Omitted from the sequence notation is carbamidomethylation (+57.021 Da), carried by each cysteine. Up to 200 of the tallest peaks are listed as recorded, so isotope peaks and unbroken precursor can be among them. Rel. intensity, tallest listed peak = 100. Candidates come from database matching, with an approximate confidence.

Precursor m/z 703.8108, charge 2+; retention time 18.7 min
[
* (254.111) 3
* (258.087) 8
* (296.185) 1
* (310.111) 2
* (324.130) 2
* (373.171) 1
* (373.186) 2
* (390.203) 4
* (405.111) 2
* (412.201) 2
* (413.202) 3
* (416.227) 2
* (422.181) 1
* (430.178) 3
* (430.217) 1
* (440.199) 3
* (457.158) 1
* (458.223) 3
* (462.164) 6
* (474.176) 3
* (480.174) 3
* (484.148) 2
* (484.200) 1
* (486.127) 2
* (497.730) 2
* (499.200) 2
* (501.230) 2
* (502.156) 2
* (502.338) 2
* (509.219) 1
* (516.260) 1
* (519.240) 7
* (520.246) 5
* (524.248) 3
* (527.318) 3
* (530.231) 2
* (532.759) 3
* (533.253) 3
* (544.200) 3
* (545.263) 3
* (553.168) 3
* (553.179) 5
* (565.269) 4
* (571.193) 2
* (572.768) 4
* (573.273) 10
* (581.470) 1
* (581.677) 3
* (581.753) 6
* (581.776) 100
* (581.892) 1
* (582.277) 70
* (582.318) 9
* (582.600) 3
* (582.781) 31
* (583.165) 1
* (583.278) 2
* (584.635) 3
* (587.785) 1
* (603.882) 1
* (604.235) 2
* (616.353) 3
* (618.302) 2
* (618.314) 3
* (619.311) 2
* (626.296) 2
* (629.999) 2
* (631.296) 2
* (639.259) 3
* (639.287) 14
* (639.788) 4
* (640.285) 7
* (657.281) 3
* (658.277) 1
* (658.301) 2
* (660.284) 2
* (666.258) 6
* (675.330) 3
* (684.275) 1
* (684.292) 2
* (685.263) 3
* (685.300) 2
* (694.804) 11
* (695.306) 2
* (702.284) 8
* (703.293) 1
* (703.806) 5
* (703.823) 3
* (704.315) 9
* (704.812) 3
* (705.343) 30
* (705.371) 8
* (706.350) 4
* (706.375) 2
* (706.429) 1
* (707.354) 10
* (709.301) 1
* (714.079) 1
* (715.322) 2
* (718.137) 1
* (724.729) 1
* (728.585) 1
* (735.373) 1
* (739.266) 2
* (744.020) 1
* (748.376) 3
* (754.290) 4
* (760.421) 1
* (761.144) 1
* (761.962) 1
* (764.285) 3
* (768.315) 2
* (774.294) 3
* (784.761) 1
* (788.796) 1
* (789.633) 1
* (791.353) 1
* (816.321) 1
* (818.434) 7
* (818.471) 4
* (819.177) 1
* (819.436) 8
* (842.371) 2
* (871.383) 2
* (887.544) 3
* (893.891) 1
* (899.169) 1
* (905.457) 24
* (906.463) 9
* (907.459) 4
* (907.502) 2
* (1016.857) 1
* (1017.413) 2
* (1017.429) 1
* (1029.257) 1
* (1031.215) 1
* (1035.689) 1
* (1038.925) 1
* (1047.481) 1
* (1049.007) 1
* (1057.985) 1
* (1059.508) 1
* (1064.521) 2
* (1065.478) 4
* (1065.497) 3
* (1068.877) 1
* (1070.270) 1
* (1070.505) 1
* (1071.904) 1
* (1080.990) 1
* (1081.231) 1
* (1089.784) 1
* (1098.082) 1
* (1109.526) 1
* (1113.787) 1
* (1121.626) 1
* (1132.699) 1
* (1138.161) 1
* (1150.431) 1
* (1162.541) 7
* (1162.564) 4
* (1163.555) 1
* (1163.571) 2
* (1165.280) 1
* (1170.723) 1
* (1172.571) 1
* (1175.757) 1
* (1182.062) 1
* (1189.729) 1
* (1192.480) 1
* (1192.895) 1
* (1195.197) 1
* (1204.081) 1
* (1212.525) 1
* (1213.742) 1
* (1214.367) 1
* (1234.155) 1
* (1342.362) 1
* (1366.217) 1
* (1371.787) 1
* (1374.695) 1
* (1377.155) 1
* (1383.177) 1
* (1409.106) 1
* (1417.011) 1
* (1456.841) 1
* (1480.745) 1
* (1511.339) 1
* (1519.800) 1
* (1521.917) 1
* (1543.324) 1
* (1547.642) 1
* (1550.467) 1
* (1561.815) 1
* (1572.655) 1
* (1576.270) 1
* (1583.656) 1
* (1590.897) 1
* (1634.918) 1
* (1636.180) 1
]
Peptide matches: {"EDPCSLSVENEK": "secure"}
Theoretical neutral mass: 1405.6031 Da
Mass error: +2.8 ppm
Explained intensity: 52%
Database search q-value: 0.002
Peptide ends: one end was not made by the enzyme
Fragment matches: 390.203 is y3 | 519.240 is y4 | 618.314 is y5 | 818.434 is y7 | 905.457 is y8 | 1065.497 is y9 | 533.253 is y9^2 | 1162.541 is y10 | 581.776 is y10^2 | 639.287 is y11^2 | 502.156 is b4 | 1017.413 is b9 | 373.171 is y3-NH3 | 501.230 is y4-H2O | 1047.481 is y9-H2O | 524.248 is y9-H2O^2 | 572.768 is y10-H2O^2 | 573.273 is y10-NH3^2 | 484.148 is b4-H2O | 571.193 is b5-H2O | 684.275 is b6-H2O | 694.804 is parent-H2O^2 | 703.806 is parent^2 | 520.246 is y4 13C | 582.277 is y10^2 13C | 582.781 is y10^2 13C2 | 583.278 is y10^2 13C3 | 619.311 is y5 13C | 639.788 is y11^2 13C | 695.306 is parent-H2O^2 13C | 906.463 is y8 13C | 907.459 is y8 13C2

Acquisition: The study covers Homo sapiens and Sus scrofa domesticus. Peptides were generated by digestion with trypsin. Measured on Bruker Daltonics timsTOF series.